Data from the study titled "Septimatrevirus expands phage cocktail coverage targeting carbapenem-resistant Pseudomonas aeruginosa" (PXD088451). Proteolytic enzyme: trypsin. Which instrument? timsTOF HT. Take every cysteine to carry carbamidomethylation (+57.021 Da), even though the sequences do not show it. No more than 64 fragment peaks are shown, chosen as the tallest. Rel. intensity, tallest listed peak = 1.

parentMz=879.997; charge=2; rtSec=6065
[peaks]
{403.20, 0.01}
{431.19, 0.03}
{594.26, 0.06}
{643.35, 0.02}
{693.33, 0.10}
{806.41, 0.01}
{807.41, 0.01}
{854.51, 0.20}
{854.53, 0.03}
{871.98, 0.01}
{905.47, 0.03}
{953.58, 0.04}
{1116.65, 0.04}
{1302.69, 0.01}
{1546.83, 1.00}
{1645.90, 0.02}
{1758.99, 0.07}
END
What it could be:
#1 LVPFGEYVPLQDLLR (prob. 90%)
Molecular formula: C84H131N19O22; Theoretical neutral mass: 1757.9716 Da; Bond coverage: 6 of 14; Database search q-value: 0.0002; Measured neutral mass: 1757.979 Da; Order not shown by the fragments: P3-F4, G5-E6, P9-R15
Assigned peaks:
| m/z | ion |
|---|---|
| 854.51 | y7 |
| 953.58 | y8 |
| 1116.65 | y9 |
| 1302.69 | y11 |
| 1546.83 | y13 |
| 1645.90 | y14 |
| 643.35 | b6 |
| 806.41 | b7 |
| 905.47 | b8 |
| 1758.99 | precursor |
| 431.19 | int(PFGE) |
| 594.26 | int(PFGEY) |
| 693.33 | int(PFGEYV) |